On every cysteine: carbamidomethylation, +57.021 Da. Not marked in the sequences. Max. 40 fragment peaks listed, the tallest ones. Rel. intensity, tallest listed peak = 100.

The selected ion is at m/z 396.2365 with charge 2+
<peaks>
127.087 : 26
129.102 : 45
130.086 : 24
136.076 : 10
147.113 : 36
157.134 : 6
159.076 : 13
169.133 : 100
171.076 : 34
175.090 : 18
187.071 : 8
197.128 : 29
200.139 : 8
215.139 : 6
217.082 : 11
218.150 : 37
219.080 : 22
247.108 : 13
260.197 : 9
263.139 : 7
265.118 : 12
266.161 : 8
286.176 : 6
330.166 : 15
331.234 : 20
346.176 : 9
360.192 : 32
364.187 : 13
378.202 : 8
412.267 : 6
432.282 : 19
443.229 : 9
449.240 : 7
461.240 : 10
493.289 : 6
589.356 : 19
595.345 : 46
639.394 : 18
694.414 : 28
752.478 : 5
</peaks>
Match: PVYTLAK, 99%
Mods: none | Precursor error: -0.6 ppm | Matched intensity: 70% | Species: Sulfurospirillum multivorans | Measured neutral mass: 790.458 Da | Residues whose order the peaks leave open: none
Fragment ions:
147.113	y1
218.150	y2
331.234	y3
432.282	y4
595.345	y5
694.414	y6
197.128	b2
360.192	b3
461.240	b4
129.102	y1-H2O
130.086	y1-NH3
200.139	y2-H2O
443.229	b4-H2O
169.133	a2
215.139	internal TL
247.108	internal YT-H2O
263.139	internal VY
265.118	internal YT
286.176	internal TLA
346.176	internal VYT-H2O
364.187	internal VYT
378.202	internal YTL
449.240	internal YTLA
136.076	imm. Y

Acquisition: Organisms in this study: Sulfurospirillum multivorans and Sulfurospirillum cavolei NBRC 109482. Cells lysed by bead mill; crude extract run briefly into SDS gel, band excised, reduced, alkylated, trypsin digested, ZipTip desalted; nano-LC C18 90 min gradient, Orbitrap Fusion DDA with HCD. For digestion, trypsin was used. The instrument was Orbitrap Fusion, and the fragmentation method was HCD.